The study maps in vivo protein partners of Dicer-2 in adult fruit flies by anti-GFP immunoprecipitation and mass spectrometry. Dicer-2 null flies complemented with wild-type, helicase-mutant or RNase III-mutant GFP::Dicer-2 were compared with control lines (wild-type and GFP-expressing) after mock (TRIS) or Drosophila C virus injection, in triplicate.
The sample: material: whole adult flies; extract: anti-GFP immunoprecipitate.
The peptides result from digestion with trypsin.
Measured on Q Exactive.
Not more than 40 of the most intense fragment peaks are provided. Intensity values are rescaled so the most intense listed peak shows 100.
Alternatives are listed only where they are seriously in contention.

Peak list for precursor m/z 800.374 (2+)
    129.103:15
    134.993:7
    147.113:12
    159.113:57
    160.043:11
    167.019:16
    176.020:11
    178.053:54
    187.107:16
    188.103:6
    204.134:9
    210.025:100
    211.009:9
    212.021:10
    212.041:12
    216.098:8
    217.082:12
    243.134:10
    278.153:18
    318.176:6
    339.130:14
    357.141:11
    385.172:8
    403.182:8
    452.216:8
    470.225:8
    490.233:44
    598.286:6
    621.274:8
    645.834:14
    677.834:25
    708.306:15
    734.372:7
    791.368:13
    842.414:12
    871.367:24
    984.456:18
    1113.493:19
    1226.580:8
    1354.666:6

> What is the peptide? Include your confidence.
QSGTLEIYSMPDMK
ID confidence: near certain

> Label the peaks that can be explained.
147.113 → y1
278.153 → y2
490.233 → y4
621.274 → y5
708.306 → y6
871.367 → y7
984.456 → y8
1113.493 → y9
1226.580 → y10
216.098 → b2
129.103 → y1-H2O
357.141 → b4-NH3
470.225 → b5-NH3
598.286 → b6-H2O
188.103 → a2
791.368 → precursor-H2O++

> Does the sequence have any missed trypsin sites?
It has none.

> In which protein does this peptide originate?
Cleavage and polyadenylation specificity factor subunit 1 (Cpsf160, Q9V726), residues 799 to 812.